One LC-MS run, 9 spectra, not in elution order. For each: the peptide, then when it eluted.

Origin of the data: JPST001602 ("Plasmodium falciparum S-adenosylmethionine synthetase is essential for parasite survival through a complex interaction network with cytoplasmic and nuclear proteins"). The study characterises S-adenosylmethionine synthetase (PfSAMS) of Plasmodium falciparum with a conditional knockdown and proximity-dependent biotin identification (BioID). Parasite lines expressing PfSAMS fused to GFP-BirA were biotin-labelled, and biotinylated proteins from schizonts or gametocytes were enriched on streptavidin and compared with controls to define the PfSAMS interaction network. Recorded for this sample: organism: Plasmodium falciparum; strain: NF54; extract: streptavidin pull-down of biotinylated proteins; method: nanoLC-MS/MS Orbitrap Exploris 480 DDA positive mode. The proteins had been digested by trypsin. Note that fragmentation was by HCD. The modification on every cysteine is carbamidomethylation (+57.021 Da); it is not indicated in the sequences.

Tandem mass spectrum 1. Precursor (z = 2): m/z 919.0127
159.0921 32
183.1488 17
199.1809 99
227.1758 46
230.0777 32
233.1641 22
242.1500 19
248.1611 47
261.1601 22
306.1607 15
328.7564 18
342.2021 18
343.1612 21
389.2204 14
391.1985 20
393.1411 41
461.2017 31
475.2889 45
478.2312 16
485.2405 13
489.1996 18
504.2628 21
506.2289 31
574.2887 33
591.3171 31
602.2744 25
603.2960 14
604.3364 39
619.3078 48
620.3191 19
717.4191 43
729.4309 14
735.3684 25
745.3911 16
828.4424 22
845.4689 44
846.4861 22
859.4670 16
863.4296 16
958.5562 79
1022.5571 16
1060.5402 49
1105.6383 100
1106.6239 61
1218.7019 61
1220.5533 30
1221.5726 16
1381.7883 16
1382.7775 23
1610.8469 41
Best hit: IIDNYLFIQIENITK (confidence 99%)
Peak labels:
mz,ion
199.1809,a2
227.1758,b2
230.0777,internal DN
233.1641,internal LF-CO
242.1500,internal IQ
248.1611,y2
261.1601,internal LF
342.2021,b3
343.1612,internal IDN
389.2204,internal FIQ
391.1985,internal NYL
393.1411,internal DNY
475.2889,y4
506.2289,internal IDNY
591.3171,a5
602.2744,b5-NH3
604.3364,y5
619.3078,b5
717.4191,y6
828.4424,y7-NH3
845.4689,y7
958.5562,y8
1105.6383,y9
1218.7019,y10
1381.7883,y11
1610.8469,y13
Elution time: 44.7 minutes

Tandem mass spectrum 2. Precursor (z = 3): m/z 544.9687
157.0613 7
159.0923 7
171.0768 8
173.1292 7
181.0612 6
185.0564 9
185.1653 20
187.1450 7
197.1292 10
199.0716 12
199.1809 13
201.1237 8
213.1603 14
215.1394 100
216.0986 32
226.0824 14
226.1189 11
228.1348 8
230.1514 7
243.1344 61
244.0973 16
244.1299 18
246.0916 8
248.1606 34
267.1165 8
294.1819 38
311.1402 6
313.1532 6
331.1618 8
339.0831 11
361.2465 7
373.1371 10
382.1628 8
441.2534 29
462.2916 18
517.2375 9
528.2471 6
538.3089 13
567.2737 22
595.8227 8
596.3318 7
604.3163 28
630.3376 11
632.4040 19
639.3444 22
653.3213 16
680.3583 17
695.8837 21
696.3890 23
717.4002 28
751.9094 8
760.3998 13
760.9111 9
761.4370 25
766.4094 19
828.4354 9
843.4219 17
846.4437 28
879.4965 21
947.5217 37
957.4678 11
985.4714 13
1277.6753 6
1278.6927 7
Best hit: LEISDKWEGITLTK (confidence 99%)
Peak labels:
mz,ion
159.0923,imm W
215.1394,a2
230.1514,y2-H2O
243.1344,b2
248.1606,y2
313.1532,internal SDK-H2O
331.1618,internal SDK
361.2465,y3
462.2916,y4
517.2375,internal SDKW
538.3089,y9 2+
595.8227,y10 2+
630.3376,y11-H2O 2+
632.4040,y6
639.3444,y11 2+
695.8837,y12 2+
696.3890,y12 2+ isotope
760.3998,y13 2+
761.4370,y7
947.5217,y8
1277.6753,y11
Elution time: 31.9 minutes

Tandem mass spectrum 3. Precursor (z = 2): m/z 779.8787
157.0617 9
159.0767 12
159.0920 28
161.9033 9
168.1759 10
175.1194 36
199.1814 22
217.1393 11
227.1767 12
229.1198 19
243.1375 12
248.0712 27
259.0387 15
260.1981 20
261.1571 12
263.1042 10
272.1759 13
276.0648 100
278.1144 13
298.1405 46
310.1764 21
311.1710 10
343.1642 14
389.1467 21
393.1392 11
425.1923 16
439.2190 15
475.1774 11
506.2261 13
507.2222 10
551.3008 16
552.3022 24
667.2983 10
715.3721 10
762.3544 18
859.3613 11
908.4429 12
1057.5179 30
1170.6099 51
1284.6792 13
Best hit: DCILDNYILEYK (confidence 99%)
Peak labels:
mz,ion
248.0712,a2
276.0648,b2
310.1764,y2
343.1642,internal LDN
389.1467,b3
393.1392,internal DNY
439.2190,y3
506.2261,internal LDNY
552.3022,y4
1057.5179,y8
1170.6099,y9
Elution time: 36.1 minutes

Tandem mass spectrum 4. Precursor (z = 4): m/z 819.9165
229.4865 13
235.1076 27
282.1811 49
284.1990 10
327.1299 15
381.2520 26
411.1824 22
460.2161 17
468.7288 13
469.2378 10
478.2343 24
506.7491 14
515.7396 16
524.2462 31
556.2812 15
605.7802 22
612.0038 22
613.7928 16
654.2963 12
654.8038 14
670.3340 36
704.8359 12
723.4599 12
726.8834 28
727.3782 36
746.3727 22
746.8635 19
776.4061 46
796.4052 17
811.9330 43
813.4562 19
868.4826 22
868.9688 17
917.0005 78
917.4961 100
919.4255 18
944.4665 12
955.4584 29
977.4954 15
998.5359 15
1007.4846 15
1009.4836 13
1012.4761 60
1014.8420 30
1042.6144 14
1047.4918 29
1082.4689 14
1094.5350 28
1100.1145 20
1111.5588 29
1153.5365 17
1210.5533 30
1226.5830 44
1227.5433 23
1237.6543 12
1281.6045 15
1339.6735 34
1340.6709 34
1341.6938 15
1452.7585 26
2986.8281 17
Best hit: FSPDNLEHNVQYPLAVILDVGHNETAIDR (confidence 99%)
Peak labels:
mz,ion
235.1076,b2
282.1811,internal PLA
284.1990,internal LAV
327.1299,internal PDN
381.2520,internal PLAV
469.2378,y8-H2O 2+
478.2343,y8 2+
506.7491,y9 2+
556.2812,y10 2+
613.7928,y11 2+
670.3340,y12 2+
726.8834,y13 2+
727.3782,y13 2+ isotope
776.4061,y14 2+
811.9330,y15 2+
868.4826,y16 2+
917.0005,y17 2+
917.4961,y17 2+ isotope
955.4584,y8
998.5359,y18 2+
1012.4761,y9
1014.8420,y27 3+
1094.5350,y10-NH3
1111.5588,y10
1153.5365,b10
1226.5830,y11
1237.6543,y22 2+
1281.6045,b11
1339.6735,y12
1340.6709,y12 isotope
1452.7585,y13
Elution time: 42.3 minutes

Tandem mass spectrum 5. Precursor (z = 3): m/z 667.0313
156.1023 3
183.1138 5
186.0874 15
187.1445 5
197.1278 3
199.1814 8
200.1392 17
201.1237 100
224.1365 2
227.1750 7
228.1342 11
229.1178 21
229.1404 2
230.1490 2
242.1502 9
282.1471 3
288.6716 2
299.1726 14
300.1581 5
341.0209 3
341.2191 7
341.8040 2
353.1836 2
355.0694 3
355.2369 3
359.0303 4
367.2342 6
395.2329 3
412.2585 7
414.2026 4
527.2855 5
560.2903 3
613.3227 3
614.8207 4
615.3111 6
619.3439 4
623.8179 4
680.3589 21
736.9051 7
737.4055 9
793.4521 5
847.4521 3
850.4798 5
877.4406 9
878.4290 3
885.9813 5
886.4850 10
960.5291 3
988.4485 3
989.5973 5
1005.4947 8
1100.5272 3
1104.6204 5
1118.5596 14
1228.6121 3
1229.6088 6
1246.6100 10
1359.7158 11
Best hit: DIANLILQLQEEKENTK (confidence 99%)
Peak labels:
mz,ion
186.0874,internal AN
199.1814,internal LI-CO
200.1392,internal NL-CO
201.1237,a2
227.1750,internal LI
228.1342,internal NL
229.1178,b2
230.1490,y2-H2O
242.1502,internal LQ
282.1471,b3-H2O
299.1726,internal IAN
300.1581,b3
341.2191,internal NLI
355.2369,internal ILQ
412.2585,internal IANL
414.2026,b4
527.2855,b5
614.8207,y10-H2O 2+
615.3111,y10-NH3 2+
619.3439,y5
623.8179,y10 2+
680.3589,y11 2+
736.9051,y12 2+
737.4055,y12 2+ isotope
793.4521,y13 2+
850.4798,y14 2+
877.4406,y7
885.9813,y15 2+
886.4850,y15 2+ isotope
988.4485,y8-NH3
1005.4947,y8
1104.6204,b10-H2O
1118.5596,y9
1228.6121,y10-H2O
1229.6088,y10-NH3
1246.6100,y10
1359.7158,y11
Elution time: 37.6 minutes

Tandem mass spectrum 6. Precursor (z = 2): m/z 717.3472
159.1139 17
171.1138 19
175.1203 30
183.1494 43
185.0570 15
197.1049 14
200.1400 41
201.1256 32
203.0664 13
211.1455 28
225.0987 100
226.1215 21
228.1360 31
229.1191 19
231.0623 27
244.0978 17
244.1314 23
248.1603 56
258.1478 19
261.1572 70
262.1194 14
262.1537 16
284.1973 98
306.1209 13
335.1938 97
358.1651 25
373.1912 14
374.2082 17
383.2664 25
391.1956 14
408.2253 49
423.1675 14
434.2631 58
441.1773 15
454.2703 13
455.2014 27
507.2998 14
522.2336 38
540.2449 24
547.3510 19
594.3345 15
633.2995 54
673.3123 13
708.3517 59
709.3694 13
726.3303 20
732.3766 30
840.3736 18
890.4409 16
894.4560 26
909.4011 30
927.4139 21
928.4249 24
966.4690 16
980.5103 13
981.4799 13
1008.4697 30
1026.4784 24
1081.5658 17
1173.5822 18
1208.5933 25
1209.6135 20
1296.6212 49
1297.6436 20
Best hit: HSESVWNSVFNK (confidence 99%)
Peak labels:
mz,ion
197.1049,a2
225.0987,b2
244.1314,y2-NH3
261.1572,y2
373.1912,internal SVW
391.1956,y3-NH3
408.2253,y3
423.1675,b4-H2O
441.1773,b4
455.2014,b8-H2O 2+
507.2998,y4
522.2336,b5-H2O
540.2449,b5
594.3345,y5
708.3517,precursor-H2O 2+
726.3303,b6
840.3736,b7
894.4560,y7
909.4011,b8-H2O
927.4139,b8
928.4249,b8 isotope
1008.4697,b9-H2O
1026.4784,b9
1209.6135,y10
1296.6212,y11
Elution time: 28.4 minutes

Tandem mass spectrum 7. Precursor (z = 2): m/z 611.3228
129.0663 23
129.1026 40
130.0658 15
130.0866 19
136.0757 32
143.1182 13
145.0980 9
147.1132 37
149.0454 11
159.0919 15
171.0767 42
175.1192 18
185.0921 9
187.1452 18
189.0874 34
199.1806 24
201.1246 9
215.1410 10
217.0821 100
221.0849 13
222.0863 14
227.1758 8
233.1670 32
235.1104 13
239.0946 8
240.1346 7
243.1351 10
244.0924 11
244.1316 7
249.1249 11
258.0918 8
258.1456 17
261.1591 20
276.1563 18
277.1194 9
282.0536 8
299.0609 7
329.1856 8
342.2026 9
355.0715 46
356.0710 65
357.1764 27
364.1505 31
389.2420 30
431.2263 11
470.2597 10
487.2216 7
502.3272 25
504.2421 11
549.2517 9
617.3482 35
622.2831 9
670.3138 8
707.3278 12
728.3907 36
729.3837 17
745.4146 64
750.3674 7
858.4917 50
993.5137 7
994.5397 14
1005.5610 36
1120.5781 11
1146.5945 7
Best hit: TDFLQDILEK (confidence 99%)
Peak labels:
mz,ion
129.1026,y1-H2O
130.0866,y1-NH3
147.1132,y1
189.0874,a2
199.1806,internal IL-CO
215.1410,internal LE-CO
217.0821,b2
227.1758,internal IL
233.1670,internal FL-CO
243.1351,internal LE
244.0924,internal QD
258.1456,y2-H2O
261.1591,internal FL
276.1563,y2
342.2026,internal DIL
357.1764,internal LQD
364.1505,b3
389.2420,y3
470.2597,internal LQDI
502.3272,y4
504.2421,internal DFLQ
617.3482,y5
728.3907,y6-NH3
745.4146,y6
858.4917,y7
1005.5610,y8
1120.5781,y9
Elution time: 38.5 minutes

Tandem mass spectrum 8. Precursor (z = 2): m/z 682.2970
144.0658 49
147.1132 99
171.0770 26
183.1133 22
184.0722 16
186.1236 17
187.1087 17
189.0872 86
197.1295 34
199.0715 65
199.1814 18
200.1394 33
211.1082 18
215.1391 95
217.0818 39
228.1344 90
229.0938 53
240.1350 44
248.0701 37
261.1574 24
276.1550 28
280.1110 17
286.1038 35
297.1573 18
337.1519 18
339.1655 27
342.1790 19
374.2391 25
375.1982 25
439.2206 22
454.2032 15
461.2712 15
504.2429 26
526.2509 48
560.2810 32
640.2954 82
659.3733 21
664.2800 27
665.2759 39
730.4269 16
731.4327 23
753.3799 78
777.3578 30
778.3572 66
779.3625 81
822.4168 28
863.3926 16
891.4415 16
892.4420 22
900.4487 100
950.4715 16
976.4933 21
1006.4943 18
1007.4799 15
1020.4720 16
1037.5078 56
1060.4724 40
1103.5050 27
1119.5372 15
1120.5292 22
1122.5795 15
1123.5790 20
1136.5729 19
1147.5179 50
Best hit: DTSCFINSYEK (confidence 99%)
Peak labels:
mz,ion
147.1132,y1
189.0872,a2
199.0715,b2-H2O
217.0818,b2
276.1550,y2
286.1038,b3-H2O
439.2206,y3
526.2509,y4
640.2954,y5
753.3799,y6
900.4487,y7
1060.4724,y8
1147.5179,y9
Elution time: 23.9 minutes

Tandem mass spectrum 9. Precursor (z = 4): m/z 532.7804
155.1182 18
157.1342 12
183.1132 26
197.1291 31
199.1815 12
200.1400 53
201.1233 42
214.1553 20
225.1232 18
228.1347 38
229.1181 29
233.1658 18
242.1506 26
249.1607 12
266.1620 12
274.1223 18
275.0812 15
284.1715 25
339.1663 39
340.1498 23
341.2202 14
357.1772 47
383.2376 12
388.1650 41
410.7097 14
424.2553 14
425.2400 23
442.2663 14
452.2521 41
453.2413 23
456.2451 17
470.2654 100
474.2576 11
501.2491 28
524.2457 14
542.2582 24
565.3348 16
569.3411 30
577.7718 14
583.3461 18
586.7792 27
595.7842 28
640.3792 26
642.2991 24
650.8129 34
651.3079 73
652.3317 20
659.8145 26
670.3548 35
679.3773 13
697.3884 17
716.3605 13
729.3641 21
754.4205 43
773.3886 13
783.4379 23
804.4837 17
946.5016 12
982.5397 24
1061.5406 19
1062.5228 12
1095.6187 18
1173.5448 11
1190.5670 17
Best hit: QIDILNIQEDYIKEEHK (confidence 99%)
Peak labels:
mz,ion
200.1400,internal LN-CO
201.1233,internal ID-CO
214.1553,a2
225.1232,b2-NH3
228.1347,internal LN
229.1181,internal ID
242.1506,b2
266.1620,y2-H2O
284.1715,y2
339.1663,b3-H2O
340.1498,b3-NH3
341.2202,internal ILN
357.1772,b3
442.2663,a4
452.2521,b4-H2O
453.2413,b4-NH3
456.2451,internal DILN
470.2654,b4
524.2457,y4-H2O
542.2582,y4
565.3348,b5-H2O
583.3461,b5
586.7792,y9-H2O 2+
595.7842,y9 2+
650.8129,y10-H2O 2+
651.3079,y10-NH3 2+
659.8145,y10 2+
670.3548,y5
679.3773,b6-H2O
697.3884,b6
716.3605,y11 2+
773.3886,y12 2+
783.4379,y6
946.5016,y7
1061.5406,y8
1173.5448,y9-NH3
1190.5670,y9
Probable second peptide in the scan: ICNLLDINAVSHVK [z=3] - b2 274.1223, b3 388.1650, b4 501.2491, y5 569.3411, y6 640.3792, b6 729.3641, y7 754.4205, y9 982.5397, y10 1095.6187
Elution time: 31.8 minutes